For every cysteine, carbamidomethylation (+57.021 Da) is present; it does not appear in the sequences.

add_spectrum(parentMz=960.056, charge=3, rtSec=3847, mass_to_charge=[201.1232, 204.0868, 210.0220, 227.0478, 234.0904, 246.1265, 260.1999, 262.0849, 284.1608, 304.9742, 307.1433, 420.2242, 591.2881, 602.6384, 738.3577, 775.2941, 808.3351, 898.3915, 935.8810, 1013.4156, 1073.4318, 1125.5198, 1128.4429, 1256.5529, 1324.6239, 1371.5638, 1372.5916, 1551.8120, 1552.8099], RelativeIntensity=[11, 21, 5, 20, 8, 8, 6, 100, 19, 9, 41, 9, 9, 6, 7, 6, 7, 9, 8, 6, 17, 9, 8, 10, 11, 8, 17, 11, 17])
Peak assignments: 234.0904 a2 | 262.0849 b2 | 307.1433 y2 | 420.2242 y3 | 591.2881 y5 | 738.3577 y6 | 898.3915 y7 | 1013.4156 y8 | 1073.4318 y18²⁺ | 1128.4429 y9 | 1371.5638 y11
What it could be:
- TCIDGWSGDQCNIDKDDCFGNLCK (90%)
Mods: only the fixed ones | Molecular formula: C116H176N34O44S4 | Calculated mass: 2877.1463 Da | Intensity explained: 53% | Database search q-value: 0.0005 | Precursor neutral mass: 2877.146 Da

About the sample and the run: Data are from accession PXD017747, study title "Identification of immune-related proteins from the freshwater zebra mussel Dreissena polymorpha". Sample origin: Dreissena polymorpha. Digest: trypsin. Acquired on Q Exactive HF.